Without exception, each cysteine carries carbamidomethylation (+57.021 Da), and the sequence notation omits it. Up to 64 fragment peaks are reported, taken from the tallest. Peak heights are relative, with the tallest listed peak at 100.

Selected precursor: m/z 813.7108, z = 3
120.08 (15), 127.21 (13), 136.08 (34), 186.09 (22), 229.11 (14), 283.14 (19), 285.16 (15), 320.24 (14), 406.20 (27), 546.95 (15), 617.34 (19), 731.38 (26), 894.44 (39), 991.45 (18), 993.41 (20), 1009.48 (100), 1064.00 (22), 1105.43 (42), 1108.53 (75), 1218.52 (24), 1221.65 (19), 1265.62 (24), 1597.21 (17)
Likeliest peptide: NAGLGSSCEDNLLVDYNTNQVR (good)
Modified residues: only the fixed ones; Theoretical neutral mass: 2438.1132 Da; Error: -1.1 ppm; Bond coverage: 8 of 21; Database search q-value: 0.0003
Fragment matches: {"imm. Y": 136.08, "b2": 186.09, "y5": 617.34, "y6": 731.38, "y7": 894.44, "y8-H2O": 991.45, "y8": 1009.48, "b11": 1105.43, "y9": 1108.53, "b12": 1218.52, "y10": 1221.65}

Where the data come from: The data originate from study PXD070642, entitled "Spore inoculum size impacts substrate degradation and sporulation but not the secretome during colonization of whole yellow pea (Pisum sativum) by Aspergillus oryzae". Organisms in this study: Lathyrus oleraceus and Aspergillus oryzae RIB40. The proteins had been digested by trypsin. Instrument | Orbitrap Exploris 480.